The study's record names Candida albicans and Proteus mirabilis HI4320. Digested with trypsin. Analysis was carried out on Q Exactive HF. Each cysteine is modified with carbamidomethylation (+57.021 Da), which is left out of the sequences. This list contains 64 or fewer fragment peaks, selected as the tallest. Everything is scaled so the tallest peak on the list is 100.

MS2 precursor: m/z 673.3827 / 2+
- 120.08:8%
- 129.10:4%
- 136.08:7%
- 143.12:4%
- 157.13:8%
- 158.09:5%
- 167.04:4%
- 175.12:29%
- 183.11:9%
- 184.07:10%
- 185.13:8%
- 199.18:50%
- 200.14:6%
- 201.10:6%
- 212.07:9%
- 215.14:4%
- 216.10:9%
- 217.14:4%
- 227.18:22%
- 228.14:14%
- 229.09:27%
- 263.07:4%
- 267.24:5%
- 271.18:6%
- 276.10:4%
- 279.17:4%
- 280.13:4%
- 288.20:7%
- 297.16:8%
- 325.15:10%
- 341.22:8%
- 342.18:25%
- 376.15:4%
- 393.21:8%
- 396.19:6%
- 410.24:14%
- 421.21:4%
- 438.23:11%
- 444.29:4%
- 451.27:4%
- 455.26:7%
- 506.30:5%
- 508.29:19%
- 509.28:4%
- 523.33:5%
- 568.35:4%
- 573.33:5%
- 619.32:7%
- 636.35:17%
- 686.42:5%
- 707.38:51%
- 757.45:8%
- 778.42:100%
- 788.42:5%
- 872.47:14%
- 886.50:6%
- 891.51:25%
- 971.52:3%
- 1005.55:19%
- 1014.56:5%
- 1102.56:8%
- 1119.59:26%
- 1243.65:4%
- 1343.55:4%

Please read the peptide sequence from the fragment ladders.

A precursor at m/z 673.3827 with charge 2+ means a neutral mass of 1344.751 Da.

y ladder from the C-terminus, baseline water + proton = 19.018:
y1 175.12: +156.10 = R
y2 288.20: +113.08 = L/I
y3 451.27: +163.07 = Y
y4 508.29: +57.02 = G
y5 636.35: +128.06 = Q
y6 707.38: +71.03 = A
y7 778.42: +71.04 = A
y8 891.51: +113.09 = L/I
y9 1005.55: +114.04 = N
y10 1119.59: +114.04 = N
Mass difference, last y ion to MH+: 226.17 = a gap consistent with L/I + L/I

Beginning at a proton (1.007), read the b ions from the N-terminus:
b2 227.18: +226.17 = a gap consistent with L/I + L/I
b3 341.22: +114.04 = N
b4 455.26: +114.04 = N
b5 568.35: +113.09 = L/I

Reading, N- to C-terminus: <226.17>NNLAAQGYLR (unresolved stretches are given as masses). Mass does not tell L from I, so L stands for either.

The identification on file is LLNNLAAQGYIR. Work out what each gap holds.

226.17 = LL (calculated 226.168)
Whole peptide: calculated 1344.751 Da, measured 1344.751.

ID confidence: 0.99
Fragment matches: y1 (175.12); y2 (288.20); y3 (451.27); y4 (508.29); y5 (636.35); y6 (707.38); y7 (778.42); y8 (891.51); y9 (1005.55); y10 (1119.59); b2 (227.18); b3 (341.22); b4 (455.26); b5 (568.35); y1-NH3 (158.09); y2-NH3 (271.18); y5-NH3 (619.32); y10-NH3 (1102.56); b4-NH3 (438.23); a2 (199.18); internal LA-CO (157.13); internal LA (185.13); internal LN-CO (200.14); internal NN-CO (201.10); internal LN (228.14); internal NN (229.09); internal LNN (342.18); imm(Y) (136.08)